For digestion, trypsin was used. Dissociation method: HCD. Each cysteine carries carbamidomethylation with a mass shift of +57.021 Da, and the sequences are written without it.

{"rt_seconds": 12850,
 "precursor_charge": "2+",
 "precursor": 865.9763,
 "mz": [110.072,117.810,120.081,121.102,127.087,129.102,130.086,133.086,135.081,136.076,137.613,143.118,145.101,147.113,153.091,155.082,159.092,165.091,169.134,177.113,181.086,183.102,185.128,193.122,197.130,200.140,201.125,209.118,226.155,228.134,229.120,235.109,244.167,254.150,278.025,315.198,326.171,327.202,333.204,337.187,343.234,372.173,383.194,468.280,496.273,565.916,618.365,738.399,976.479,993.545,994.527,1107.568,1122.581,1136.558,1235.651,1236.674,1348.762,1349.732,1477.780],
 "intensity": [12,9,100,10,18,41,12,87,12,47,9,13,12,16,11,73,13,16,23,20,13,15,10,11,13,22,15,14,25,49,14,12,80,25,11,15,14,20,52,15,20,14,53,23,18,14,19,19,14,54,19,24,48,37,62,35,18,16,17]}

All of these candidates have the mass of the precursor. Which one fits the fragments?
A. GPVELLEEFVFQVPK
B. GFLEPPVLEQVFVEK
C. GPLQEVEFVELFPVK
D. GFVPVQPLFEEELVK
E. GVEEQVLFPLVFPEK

Option: A; peptide: GPVELLEEFVFQVPK. b and y ions matched in the spectrum: 14 for A, 2 for B, 3 for C, 1 for D and 1 for E.

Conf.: near certain, 99%
Matched peaks: 120.081: imm(F); 127.087: a2; 129.102: y1-H2O; 130.086: y1-NH3; 147.113: y1; 155.082: b2; 169.134: internal PV-CO; 197.130: internal PV; 200.140: internal QV-CO; 201.125: internal VE-CO; 226.155: a3; 228.134: internal QV; 229.120: internal VE; 244.167: y2; 254.150: b3; 326.171: internal PVE; 343.234: y3; 383.194: b4; 468.280: a5; 496.273: b5; 618.365: y5; 738.399: b7; 993.545: y8; 1122.581: y9; 1235.651: y10; 1348.762: y11; 1477.780: y12